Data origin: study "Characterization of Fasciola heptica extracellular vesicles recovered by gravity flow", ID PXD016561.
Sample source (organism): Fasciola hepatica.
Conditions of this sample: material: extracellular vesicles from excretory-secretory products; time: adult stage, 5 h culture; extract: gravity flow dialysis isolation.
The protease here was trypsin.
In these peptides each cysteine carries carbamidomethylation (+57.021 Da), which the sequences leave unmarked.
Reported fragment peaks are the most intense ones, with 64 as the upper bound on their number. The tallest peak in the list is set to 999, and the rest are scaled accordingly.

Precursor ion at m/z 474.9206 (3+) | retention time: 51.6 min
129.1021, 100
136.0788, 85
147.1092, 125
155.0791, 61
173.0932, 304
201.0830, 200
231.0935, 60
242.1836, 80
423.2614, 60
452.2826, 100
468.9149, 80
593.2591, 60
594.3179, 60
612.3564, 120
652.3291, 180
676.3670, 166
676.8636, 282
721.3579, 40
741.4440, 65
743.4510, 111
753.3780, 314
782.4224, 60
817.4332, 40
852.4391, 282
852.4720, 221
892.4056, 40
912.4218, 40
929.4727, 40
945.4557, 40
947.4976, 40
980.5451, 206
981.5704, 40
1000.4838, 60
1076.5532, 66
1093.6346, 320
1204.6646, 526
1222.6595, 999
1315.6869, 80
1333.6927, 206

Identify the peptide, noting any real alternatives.
1. AEELKVTNDYIK (99%)

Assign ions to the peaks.
423.2614 (y3) | 652.3291 (y5) | 753.3780 (y6) | 852.4391 (y7) | 980.5451 (y8) | 1093.6346 (y9) | 1222.6595 (y10) | 676.3670 (y11++) | 201.0830 (b2) | 1000.4838 (b9) | 129.1021 (y1-H2O) | 1204.6646 (y10-H2O) | 1333.6927 (y11-H2O) | 173.0932 (a2) | 468.9149 (precursor-H2O+++)

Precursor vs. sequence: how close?
That is an error of -0.2 ppm, since the calculated m/z is 474.9207.

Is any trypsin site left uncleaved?
1 altogether: after K5.

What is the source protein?
Tyrosine 3-monooxygenase/tryptophan 5-monooxygenase activation protein theta polypeptide (D915_008637, A0A4E0RXJ7), residues 152 to 163.